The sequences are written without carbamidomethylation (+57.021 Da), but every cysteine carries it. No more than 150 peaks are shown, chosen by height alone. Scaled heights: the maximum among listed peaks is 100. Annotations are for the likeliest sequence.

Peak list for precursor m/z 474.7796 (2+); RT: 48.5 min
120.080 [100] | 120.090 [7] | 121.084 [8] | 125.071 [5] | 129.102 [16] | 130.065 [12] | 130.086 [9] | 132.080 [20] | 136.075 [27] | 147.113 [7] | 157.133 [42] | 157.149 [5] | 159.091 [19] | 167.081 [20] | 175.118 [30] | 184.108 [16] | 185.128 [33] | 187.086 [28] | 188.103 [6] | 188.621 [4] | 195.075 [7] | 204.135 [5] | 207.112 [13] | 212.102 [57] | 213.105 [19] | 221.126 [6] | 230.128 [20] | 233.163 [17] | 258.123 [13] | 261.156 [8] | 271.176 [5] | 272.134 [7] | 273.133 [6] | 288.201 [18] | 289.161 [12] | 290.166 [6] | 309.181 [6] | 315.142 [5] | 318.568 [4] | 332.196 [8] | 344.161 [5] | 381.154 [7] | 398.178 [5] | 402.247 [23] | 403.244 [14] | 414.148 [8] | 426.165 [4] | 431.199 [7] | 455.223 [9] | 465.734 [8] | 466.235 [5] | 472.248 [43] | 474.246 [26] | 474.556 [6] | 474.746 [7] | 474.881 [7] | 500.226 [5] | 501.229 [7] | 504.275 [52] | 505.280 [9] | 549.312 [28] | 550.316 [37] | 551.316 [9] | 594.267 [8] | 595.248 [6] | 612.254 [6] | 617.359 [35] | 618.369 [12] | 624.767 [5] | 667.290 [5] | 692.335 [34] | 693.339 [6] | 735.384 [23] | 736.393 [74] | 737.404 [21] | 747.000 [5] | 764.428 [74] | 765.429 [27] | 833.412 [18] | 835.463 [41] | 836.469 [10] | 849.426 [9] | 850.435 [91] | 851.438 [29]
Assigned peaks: 175.118 y1; 288.201 y2; 504.275 y4; 617.359 y5; 309.181 y5^2; 764.428 y6; 835.463 y7; 185.128 b2; 332.196 b3; 271.176 y2-NH3; 157.133 a2; 120.080 Imm-F; 121.084 Imm-F 13C; 505.280 y4 13C; 765.429 y6 13C; 836.469 y7 13C
Suggested sequence: LAFLSELR
Confidence: 50%
Lower-ranked matches: IAFLSEIR, probability 50%
Observed mass: 947.545 Da

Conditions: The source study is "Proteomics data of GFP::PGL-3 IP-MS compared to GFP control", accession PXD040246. In terms of species, the sample is from Caenorhabditis elegans. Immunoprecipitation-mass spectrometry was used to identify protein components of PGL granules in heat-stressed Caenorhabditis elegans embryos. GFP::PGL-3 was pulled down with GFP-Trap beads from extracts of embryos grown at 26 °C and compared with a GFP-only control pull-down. Experimental condition: material: embryos; treatment: heat stress (26 °C); extract: GFP-Trap immunoprecipitation. Enzyme: trypsin. Instrument: Orbitrap Exploris 480, HCD.